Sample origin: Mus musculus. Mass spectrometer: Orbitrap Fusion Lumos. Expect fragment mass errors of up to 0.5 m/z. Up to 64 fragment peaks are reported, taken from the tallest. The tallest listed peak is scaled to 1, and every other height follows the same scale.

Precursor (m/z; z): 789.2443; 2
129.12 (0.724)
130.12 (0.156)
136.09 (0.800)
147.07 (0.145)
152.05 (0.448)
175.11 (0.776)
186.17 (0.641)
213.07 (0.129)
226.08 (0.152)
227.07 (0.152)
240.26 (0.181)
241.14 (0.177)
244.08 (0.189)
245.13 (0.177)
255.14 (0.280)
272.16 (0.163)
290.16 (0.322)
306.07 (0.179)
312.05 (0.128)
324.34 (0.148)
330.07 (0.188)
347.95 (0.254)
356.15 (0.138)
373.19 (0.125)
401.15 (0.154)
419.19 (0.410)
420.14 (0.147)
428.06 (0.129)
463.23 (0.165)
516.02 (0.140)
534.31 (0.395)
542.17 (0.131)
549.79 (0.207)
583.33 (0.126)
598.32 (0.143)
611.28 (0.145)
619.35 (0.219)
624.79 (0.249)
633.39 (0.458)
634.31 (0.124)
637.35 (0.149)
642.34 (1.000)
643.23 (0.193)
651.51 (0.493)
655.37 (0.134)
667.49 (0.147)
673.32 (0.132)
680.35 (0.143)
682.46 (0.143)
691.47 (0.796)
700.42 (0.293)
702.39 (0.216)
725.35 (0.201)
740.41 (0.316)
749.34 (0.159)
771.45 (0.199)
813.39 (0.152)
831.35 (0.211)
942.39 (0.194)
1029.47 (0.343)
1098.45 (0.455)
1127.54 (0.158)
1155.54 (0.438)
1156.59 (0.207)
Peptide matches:
1. KGS(+79.97)S(+79.97)EES(+79.97)VDEDR 99%
Mods: phosphorylation on S3, phosphorylation on S4 and phosphorylation on S7; Elemental formula: C51H87N16O35P3; Theoretical neutral mass: 1576.4733 Da; Error: +0.5 ppm; Intensity explained: 28%; Cleavages seen: 7 of 11; Protein: Ankyrin-2 (Ank2, Q8C8R3); Protein positions: 1697-1708; Organism: Mus musculus; Order taken from the database: S3-S7
Peak assignments: 175.11: y1; 186.17: b2; 255.14: b3-H3PO4; 272.16: y2-H2O; 290.16: y2; 419.19: y3; 420.14: y3 isotope; 534.31: y4; 633.39: y5; 634.31: y5 isotope; 680.35: b6-H3PO4; 702.39: y6-H3PO4 or b11 2+; 725.35: y11 2+; 740.41: prec-H3PO4 2+; 831.35: y7-H3PO4